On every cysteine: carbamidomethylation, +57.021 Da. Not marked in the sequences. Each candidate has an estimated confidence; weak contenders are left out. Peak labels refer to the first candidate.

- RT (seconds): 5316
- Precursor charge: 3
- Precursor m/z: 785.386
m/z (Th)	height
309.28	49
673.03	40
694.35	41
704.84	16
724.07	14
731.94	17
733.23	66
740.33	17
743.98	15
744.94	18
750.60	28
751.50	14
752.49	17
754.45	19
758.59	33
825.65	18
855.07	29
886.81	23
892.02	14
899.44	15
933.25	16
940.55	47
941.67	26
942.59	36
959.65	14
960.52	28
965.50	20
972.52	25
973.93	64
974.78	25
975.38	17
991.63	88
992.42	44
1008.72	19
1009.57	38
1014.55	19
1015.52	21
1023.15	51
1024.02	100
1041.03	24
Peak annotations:
y3 309.28
y12++ 704.84
y14++ 825.65
y15++ 899.44
y16++ 972.52
y17++ 1041.03
b12++ 752.49
b15++ 973.93
b16-H2O++ 1014.55
Top candidate: CLHM(ox)FLQEEAIDR(+10)NYVPGK(+8)
Reliability: very strong
Modifications: oxidation on M4, a heavy SILAC label on R13 and a heavy SILAC label on K19 | Calculated monoisotopic mass: 2353.1314 Da | Share of listed intensity explained: 20% | Bonds covered: 8 of 18 | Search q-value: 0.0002 | Residues the ladder does not order: C1-L2, L6-Q7, E8-D12, R13-Y15, P17-K19

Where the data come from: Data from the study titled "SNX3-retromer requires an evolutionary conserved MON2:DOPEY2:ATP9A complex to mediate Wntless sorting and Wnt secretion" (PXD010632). Sample: Homo sapiens. The sample: strain: RPE-1; material: cell lysate; extract: GFP nanotrap immunoprecipitation; silac channels: GFP (light), GFP-SNX3 (medium), GFP-SNX12 (heavy). Proteolysis: trypsin. Instrument used: LTQ Orbitrap Velos. Fragmentation used: CID. Fragment masses are of low resolution, good to about 0.5 m/z.